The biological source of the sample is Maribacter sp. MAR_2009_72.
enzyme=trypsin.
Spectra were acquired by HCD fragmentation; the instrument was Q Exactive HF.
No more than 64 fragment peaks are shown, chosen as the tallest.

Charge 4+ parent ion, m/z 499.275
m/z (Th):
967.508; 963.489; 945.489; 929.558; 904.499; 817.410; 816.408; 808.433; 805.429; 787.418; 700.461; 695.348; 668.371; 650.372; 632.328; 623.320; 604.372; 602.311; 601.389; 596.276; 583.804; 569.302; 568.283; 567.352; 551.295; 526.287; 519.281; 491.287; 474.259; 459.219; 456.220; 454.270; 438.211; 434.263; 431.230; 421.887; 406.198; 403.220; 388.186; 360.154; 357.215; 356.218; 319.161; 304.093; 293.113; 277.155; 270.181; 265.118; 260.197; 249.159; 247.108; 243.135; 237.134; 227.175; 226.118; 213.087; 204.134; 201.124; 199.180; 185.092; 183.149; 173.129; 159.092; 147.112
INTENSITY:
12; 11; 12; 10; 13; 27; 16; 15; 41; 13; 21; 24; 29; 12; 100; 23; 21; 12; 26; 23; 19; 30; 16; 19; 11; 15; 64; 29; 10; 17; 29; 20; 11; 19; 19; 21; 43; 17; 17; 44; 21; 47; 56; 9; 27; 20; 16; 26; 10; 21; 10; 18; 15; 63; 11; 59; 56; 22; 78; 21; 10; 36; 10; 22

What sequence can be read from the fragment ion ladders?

With m/z 499.275 and charge 4+, the precursor has a neutral mass of 1993.071 Da.

y series, read from the C-terminus, beginning at water plus a proton (19.018):
y1 147.112: +128.094 = K
y2 204.134: +57.022 = G
y3 319.161: +115.027 = a mass that would fit D
y4 456.220: +137.059 = H
y5 569.302: +113.082 = L/I
y6 668.371: +99.069 = V
y7 805.429: +137.058 = H
y8 904.499: +99.070 = V
Step from the last y ion to MH+: 1089.58 = an unread stretch

Reading from the N-terminal end, the b series starts at a proton (1.007):
b2 227.175: +226.168 = a mass that would fit L/I + L/I
b3 356.218: +129.043 = E
b4 519.281: +163.063 = Y

The complement of y 904.499 lies 571.31 from b 519.281: an unread stretch

Together the steps give <226.168>EY<571.31>VHVLH<115.027>GK, with each open stretch written as its mass. L = Leu or Ile.

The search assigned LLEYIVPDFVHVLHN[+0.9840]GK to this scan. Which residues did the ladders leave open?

- LL: calculated 226.168, observed 226.168
- IVPDF: calculated 571.301, observed 571.31
- N[+0.9840]: calculated 115.027, observed 115.027
Whole peptide: calculated 1993.067 Da, measured 1993.071.

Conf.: 99%
Interpreted peaks: [(147.112, "y1"), (185.092, "int PD-CO"), (199.180, "a2"), (204.134, "y2"), (213.087, "int PD"), (227.175, "b2"), (237.134, "int VH"), (243.135, "int LE"), (249.159, "int YI-CO"), (265.118, "int EY-CO"), (277.155, "int YI"), (293.113, "int EY"), (319.161, "y3"), (356.218, "b3"), (360.154, "int PDF"), (388.186, "int LEY-H2O"), (403.220, "y7²⁺"), (406.198, "int LEY"), (421.887, "y11³⁺"), (438.211, "y4-H2O"), (456.220, "y4"), (491.287, "a4"), (519.281, "b4"), (526.287, "y9²⁺"), (569.302, "y5"), (583.804, "y10²⁺"), (623.320, "y11-H2O²⁺"), (632.328, "y11²⁺"), (668.371, "y6"), (695.348, "int PDFVHV"), (805.429, "y7"), (904.499, "y8")]